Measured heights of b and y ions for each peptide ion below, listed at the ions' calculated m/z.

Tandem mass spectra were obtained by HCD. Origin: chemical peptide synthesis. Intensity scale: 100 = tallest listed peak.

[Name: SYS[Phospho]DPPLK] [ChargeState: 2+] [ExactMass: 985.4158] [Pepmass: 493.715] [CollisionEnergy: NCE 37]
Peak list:
> 736.328 2 [y6]
> 569.329 2 [y5]
> 454.302 100 [y4]
> 357.250 19 [y3]
> 260.197 4 [y2]
> 251.103 8 [b2]
> 227.655 1 [y4++]
> 147.113 14 [y1]

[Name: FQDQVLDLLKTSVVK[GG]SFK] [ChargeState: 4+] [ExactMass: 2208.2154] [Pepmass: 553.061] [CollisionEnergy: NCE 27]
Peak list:
> 1137.663 2 [y9]
> 1072.567 3 [b9]
> 1009.568 8 [y8]
> 959.483 2 [b8]
> 908.520 3 [y7]
> 846.009 14 [y14++]
> 821.488 3 [y6]
> 796.475 39 [y13++]
> 793.943 2 [b14++]
> 744.409 4 [b13++]
> 739.932 100 [y12++]
> 722.420 22 [y5]
> 694.875 5 [b12++]
> 688.377 4 [b17+++]
> 688.056 3 [y17+++]
> 682.419 20 [y11++]
> 651.359 2 [b11++]
> 645.370 6 [y16+++]
> 639.354 1 [b16+++]
> 625.877 16 [y10++]
> 623.351 42 [y4]
> 618.288 43 [b5]
> 610.344 1 [b15+++]
> 569.335 9 [y9++]
> 531.319 4 [y13+++]
> 519.220 26 [b4]
> 505.287 1 [y8++]
> 493.624 3 [y12+++]
> 455.282 3 [y11+++]
> 391.161 4 [b3]
> 381.213 19 [y3]
> 361.713 11 [y5++]
> 312.179 4 [y4++]
> 294.181 4 [y2]
> 276.134 16 [b2]
> 147.113 5 [y1]

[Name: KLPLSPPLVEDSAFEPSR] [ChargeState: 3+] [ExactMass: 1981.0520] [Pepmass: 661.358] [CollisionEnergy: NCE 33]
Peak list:
> 1346.659 1 [y12]
> 1249.606 1 [y11]
> 1189.683 2 [b11]
> 1136.522 6 [y10]
> 1074.656 3 [b10]
> 1037.453 23 [y9]
> 945.613 17 [b9]
> 908.411 31 [y8]
> 846.545 45 [b8]
> 793.384 37 [y7]
> 722.359 13 [y13++]
> 706.352 32 [y6]
> 673.833 2 [y12++]
> 638.861 2 [b12++]
> 636.408 10 [b6]
> 635.315 100 [y5]
> 595.345 1 [b11++]
> 539.355 23 [b5]
> 537.832 3 [b10++]
> 488.246 40 [y4]
> 473.310 5 [b9++]
> 452.323 5 [b4]
> 423.776 3 [b8++]
> 367.234 18 [b7++]
> 359.204 96 [y3]
> 318.708 15 [b6++]
> 318.161 3 [y5++]
> 262.151 4 [y2]
> 242.186 11 [b2]
> 180.106 2 [y3++]
> 175.119 21 [y1]

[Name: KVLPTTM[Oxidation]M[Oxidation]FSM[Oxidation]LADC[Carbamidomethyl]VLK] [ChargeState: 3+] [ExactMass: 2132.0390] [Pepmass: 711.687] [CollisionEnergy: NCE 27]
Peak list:
> 1199.580 14 [y10]
> 1081.542 9 [b9]
> 1052.511 32 [y9]
> 965.479 39 [y8]
> 953.445 13 [y16++]
> 934.474 10 [b8]
> 896.903 100 [y15++]
> 887.898 20 [b15++]
> 848.377 4 [y14++]
> 818.444 42 [y7]
> 797.853 6 [y13++]
> 787.438 7 [b7]
> 750.369 7 [b13++]
> 747.329 11 [y12++]
> 714.850 7 [b12++]
> 705.360 63 [y6]
> 658.308 12 [b11++]
> 634.323 18 [y5]
> 584.791 6 [b10++]
> 539.355 7 [b5]
> 526.759 7 [y9++]
> 519.296 12 [y4]
> 467.740 12 [b8++]
> 341.255 77 [b3]
> 260.197 13 [y2]
> 147.113 28 [y1]

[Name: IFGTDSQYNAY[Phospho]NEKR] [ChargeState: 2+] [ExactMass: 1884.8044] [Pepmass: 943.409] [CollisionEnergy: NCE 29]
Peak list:
> 1625.659 11 [y13]
> 1467.590 11 [y11]
> 1352.563 51 [y10]
> 1137.472 99 [y8]
> 974.409 100 [y7]
> 886.867 83 [y14++]
> 860.366 40 [y6]
> 813.333 88 [y13++]
> 789.329 38 [y5]
> 784.823 25 [y12++]
> 734.299 12 [y11++]
> 676.785 29 [y10++]
> 546.299 26 [y4]
> 432.257 6 [y3]
> 419.229 8 [b4]
> 318.181 20 [b3]
> 303.214 30 [y2]
> 261.160 37 [b2]
> 175.119 43 [y1]

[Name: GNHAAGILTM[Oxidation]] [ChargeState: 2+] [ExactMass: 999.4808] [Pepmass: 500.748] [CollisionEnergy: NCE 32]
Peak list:
> 835.442 3 [b9]
> 734.394 16 [b8]
> 621.310 40 [b7]
> 508.226 22 [b6]
> 451.205 12 [b5]
> 418.225 2 [b9++]
> 380.168 18 [b4]
> 309.131 15 [b3]
> 267.101 60 [y2]
> 172.072 1 [b2]
> 166.053 100 [y1]

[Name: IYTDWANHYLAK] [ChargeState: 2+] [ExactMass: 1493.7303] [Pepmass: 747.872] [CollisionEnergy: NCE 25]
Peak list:
> 1218.590 81 [y10]
> 1164.511 11 [b9]
> 1117.542 38 [y9]
> 1002.516 56 [y8]
> 816.436 53 [y7]
> 745.399 30 [y6]
> 691.330 69 [y11++]
> 609.799 100 [y10++]
> 494.297 12 [y4]
> 493.229 12 [b4]
> 378.202 11 [b3]
> 331.234 11 [y3]
> 277.155 66 [b2]
> 218.150 39 [y2]
> 147.113 37 [y1]

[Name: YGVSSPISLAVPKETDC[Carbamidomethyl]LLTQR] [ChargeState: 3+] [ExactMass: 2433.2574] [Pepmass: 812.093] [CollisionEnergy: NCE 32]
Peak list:
> 1730.911 4 [y15]
> 1644.848 1 [b16]
> 1643.879 2 [y14]
> 1530.794 12 [y13]
> 1459.757 13 [y12]
> 1360.689 100 [y11]
> 1263.636 5 [y10]
> 1136.104 4 [y21++]
> 1135.541 11 [y9]
> 1107.594 2 [y20++]
> 1058.059 16 [y19++]
> 1014.543 8 [y18++]
> 1006.499 9 [y8]
> 971.027 20 [y17++]
> 922.501 2 [y16++]
> 905.451 4 [y7]
> 865.959 10 [y15++]
> 822.443 3 [y14++]
> 790.424 18 [y6]
> 765.901 4 [y13++]
> 730.382 6 [y12++]
> 680.848 27 [y11++]
> 650.369 2 [b13++]
> 632.322 4 [y10++]
> 630.393 2 [y5]
> 517.309 3 [y4]
> 494.225 2 [b5]
> 407.193 2 [b4]
> 404.225 4 [y3]
> 320.160 8 [b3]
> 303.178 1 [y2]
> 221.092 36 [b2]
> 175.119 5 [y1]